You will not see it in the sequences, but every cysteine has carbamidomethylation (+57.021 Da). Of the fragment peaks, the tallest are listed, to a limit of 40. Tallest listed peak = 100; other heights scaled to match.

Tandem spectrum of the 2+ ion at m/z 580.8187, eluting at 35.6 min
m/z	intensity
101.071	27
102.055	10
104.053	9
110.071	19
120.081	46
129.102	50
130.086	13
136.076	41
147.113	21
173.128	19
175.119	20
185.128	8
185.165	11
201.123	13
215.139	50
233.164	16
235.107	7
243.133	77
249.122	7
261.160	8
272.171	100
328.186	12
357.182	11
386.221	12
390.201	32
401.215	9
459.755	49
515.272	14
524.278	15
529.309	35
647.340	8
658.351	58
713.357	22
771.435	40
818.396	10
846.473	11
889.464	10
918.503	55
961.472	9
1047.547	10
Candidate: LEFLEKEPR
Confidence in the match: very strong, 99%
Molecular formula: C53H85N13O16 | Cleavages seen: 8 of 8 | Protein: Sterile alpha motif domain-containing protein 15 (SAMD15, Q9P1V8) | Position in protein: 262-270 | Measured neutral mass: 1159.623 Da | Stretches of unproven order: none
Fragment annotation: [(175.119, "y(1)"), (272.171, "y(2)"), (401.215, "y(3)"), (529.309, "y(4)"), (658.351, "y(5)"), (771.435, "y(6)"), (386.221, "y(6)++"), (918.503, "y(7)"), (459.755, "y(7)++"), (1047.547, "y(8)"), (524.278, "y(8)++"), (243.133, "b(2)"), (390.201, "b(3)"), (889.464, "b(7)"), (515.272, "y(8)-H2O++"), (215.139, "a(2)"), (233.164, "internal FL-CO"), (261.160, "internal FL"), (102.055, "E immonium"), (120.081, "F immonium")]

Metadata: Origin (species): Homo sapiens. Conditions of this sample: material: ejaculated spermatozoa. Proteins were digested with trypsin. Fragmentation: HCD.